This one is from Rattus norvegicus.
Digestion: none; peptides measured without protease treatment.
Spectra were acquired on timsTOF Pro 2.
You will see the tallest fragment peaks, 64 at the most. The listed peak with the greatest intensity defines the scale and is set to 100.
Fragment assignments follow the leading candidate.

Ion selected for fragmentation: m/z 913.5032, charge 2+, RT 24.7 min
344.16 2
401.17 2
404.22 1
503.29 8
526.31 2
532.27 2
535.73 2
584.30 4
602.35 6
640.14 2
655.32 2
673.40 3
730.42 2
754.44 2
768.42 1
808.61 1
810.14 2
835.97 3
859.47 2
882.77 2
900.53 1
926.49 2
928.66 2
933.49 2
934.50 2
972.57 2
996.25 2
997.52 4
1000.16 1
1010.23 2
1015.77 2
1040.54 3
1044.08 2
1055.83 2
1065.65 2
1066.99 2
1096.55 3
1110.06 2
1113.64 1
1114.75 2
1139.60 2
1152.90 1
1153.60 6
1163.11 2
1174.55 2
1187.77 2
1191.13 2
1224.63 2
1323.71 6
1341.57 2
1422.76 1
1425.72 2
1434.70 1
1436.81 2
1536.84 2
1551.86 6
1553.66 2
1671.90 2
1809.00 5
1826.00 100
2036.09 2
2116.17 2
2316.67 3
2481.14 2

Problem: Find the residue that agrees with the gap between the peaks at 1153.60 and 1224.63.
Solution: With a residue mass of 71.04, alanine (A) matches the gap of 71.03.

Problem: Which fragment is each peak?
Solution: b3 404.22; b4 503.29; y4 584.30; b5 602.35; y5 655.32; b6 673.40; b7 730.42; b15^2 754.44; y6 768.42; b16^2 835.97; b9 900.53; y8 926.49; y9 997.52; y10 1096.55; y11 1153.60; y12 1224.63; y13 1323.71; y14 1422.76; precursor 1826.00

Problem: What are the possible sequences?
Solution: FQKVVAGVASALAHKYH
ID confidence: 99%

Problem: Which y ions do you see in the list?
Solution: y4, y5, y6, y8, y9, y10, y11, y12, y13 and y14.

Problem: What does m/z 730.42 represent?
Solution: You are looking at b7 at m/z 730.42, which corresponds to the first 7 residues (FQKVVAG), charge 1+.

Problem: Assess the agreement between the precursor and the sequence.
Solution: Theoretical m/z = 913.5072, thus error = -4.4 ppm.